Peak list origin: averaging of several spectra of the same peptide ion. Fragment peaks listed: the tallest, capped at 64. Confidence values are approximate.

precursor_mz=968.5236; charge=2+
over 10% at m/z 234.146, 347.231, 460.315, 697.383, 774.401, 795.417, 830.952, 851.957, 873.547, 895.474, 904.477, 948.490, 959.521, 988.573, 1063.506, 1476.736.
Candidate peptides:
1. FKLGGGHGGHN(+0.98)GLKDIISK | confident, 98%
PTMs: deamidation on N11
Chemical formula: C86H138N26O25
Calculated mass: 1935.0326 Da
Bond coverage: 9 of 18
Fragment ions: y2 = 234.146 | y3 = 347.231 | y4 = 460.315 | y8 = 873.547 | y9 = 988.573 | y16^2 = 774.401 | y17^2 = 830.952 | b7 = 697.383 | b10 = 948.490 | b11 = 1063.506 | b15 = 1476.736 | b16^2 = 795.417 | b17^2 = 851.957 | b18^2 = 895.474 | precursor-18^2 = 959.521

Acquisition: Source species: Escherichia coli. Which fragmentation method? HCD.